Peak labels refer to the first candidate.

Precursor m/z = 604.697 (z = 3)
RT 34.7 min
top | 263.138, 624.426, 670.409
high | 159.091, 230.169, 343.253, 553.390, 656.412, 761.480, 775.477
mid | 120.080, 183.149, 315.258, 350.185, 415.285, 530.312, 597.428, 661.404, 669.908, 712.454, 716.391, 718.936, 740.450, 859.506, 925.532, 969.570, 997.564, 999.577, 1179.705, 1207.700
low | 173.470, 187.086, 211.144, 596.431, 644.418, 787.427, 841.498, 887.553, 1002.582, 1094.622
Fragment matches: imm. F (120.080), imm. W (159.091), int. PL-CO (183.149), int. PL (211.144), intact tag (230.169), y2 (263.138), a1 (315.258), b1 (343.253), int. GK(tmt) (415.285), int. DGK(tmt) (530.312), b3 (553.390), a4 (596.431), b4 (624.426), b8-H2O++ (661.404), b8++ (670.409), int. WDGK(tmt) (716.391), b9++ (718.936), b10++ (775.477), y6 (887.553), b6 (925.532), y7 (1002.582)
First choice: (tmt)-LPLAWDGK(tmt)PIPF
ID confidence: confident
Other contenders: -
Modified residues: a TMT 6/10/11-plex tag on the N-terminus and a TMT 6/10/11-plex tag on K8; Theoretical neutral mass: 1811.0751 Da; Share of listed intensity explained: 76%; Backbone bonds with an ion: 8 of 11; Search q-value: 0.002; From protein: RNA splicing factor PRP9-like protein (CTHT_0027610, G0S767); Termini: one end was not made by the enzyme; Order not shown by the fragments: P2-L3, G7-K8, P11-F12

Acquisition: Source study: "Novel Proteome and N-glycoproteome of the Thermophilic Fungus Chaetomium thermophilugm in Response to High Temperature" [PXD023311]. Species sampled: Thermochaetoides thermophila. The sample: strain: CGMCC 3.17990; material: mycelium; medium: CCM medium; time: 3 days growth; temperature: 30, 50 and 55 °C mixed in one TMT set; fraction: 6. Protein cleavage by trypsin. Fragmentation by HCD; spectra measured on Q Exactive Plus.